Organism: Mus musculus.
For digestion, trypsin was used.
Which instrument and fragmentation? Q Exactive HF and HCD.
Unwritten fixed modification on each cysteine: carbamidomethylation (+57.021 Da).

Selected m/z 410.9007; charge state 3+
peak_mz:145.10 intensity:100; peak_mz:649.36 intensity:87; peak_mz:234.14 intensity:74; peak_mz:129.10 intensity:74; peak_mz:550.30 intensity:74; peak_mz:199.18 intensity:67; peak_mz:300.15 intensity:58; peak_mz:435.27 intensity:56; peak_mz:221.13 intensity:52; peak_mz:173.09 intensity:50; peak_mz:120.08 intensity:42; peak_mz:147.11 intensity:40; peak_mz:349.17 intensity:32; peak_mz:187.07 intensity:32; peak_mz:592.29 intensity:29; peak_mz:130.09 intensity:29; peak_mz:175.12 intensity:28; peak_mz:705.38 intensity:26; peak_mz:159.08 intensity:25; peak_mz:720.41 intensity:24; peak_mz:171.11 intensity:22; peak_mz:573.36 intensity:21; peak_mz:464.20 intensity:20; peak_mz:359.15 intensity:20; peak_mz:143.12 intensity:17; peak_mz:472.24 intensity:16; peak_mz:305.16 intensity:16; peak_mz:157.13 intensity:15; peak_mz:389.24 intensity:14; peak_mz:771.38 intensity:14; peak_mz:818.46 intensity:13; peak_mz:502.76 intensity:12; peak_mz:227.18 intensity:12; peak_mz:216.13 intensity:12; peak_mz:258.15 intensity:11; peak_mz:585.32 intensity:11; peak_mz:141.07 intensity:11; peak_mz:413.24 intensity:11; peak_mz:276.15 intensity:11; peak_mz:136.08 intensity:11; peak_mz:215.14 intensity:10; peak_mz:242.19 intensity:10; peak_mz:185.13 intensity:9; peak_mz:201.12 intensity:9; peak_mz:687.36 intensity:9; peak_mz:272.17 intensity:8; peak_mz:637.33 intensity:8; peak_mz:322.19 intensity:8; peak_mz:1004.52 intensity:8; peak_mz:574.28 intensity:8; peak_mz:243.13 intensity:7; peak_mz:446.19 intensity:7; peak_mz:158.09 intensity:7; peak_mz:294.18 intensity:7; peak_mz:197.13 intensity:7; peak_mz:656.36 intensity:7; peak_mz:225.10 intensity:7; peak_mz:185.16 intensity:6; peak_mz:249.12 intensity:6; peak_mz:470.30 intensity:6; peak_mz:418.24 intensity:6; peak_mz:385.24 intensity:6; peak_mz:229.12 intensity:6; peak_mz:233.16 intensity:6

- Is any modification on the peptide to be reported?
  Yes - deamidation on N9.

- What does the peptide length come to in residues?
  Its length is 11 residues.

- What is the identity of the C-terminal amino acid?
  The residue is lysine (K).

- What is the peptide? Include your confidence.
  LLGELLKDN(+0.98)SK
Probability correct: 99%
Other contenders: none found

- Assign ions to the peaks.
  129.10 [y1-H2O], 130.09 [y1-NH3], 147.11 [y1], 199.18 [a2], 216.13 [y2-H2O], 227.18 [b2], 234.14 [y2], 300.15 [LGE internal], 349.17 [y3], 359.15 [KDN(+0.98) internal], 385.24 [a4], 413.24 [b4], 446.19 [y4-H2O], 464.20 [y4], 470.30 [LLKD internal], 472.24 [LKDN(+0.98) internal], 502.76 [y9²⁺], 550.30 [y10-H2O²⁺], 574.28 [y5-H2O], 592.29 [y5], 687.36 [y6-H2O], 705.38 [y6], 818.46 [y7], 1004.52 [y9]

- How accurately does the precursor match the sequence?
  Using the theoretical m/z of 410.9028, one obtains an error of -5.2 ppm.